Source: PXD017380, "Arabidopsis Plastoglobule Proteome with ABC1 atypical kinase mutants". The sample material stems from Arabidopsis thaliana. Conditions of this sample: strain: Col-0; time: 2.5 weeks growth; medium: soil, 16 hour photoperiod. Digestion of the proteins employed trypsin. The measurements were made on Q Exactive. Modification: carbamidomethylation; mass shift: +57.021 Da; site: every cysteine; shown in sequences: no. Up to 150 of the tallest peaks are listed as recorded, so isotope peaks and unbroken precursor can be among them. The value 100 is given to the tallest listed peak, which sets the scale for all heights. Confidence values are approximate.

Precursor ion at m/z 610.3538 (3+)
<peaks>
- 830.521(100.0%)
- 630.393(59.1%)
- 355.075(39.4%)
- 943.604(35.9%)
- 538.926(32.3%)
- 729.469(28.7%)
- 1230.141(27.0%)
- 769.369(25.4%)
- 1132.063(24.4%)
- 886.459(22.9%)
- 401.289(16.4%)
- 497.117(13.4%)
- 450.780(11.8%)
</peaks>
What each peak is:
y3: 401.29
y5: 630.39
y6: 729.47
b8-H2O: 769.37
y7: 830.52
b9: 886.46
y8: 943.60
Interpretation: EGVTATDLVLTVTQILR [0.90]
Elemental formula: C80H141N21O27 | Share of listed intensity explained: 66% | Bond coverage: 5 of 16 | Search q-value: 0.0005 | Residues the ladder does not order: E1-V9, T13-Q14, I15-R17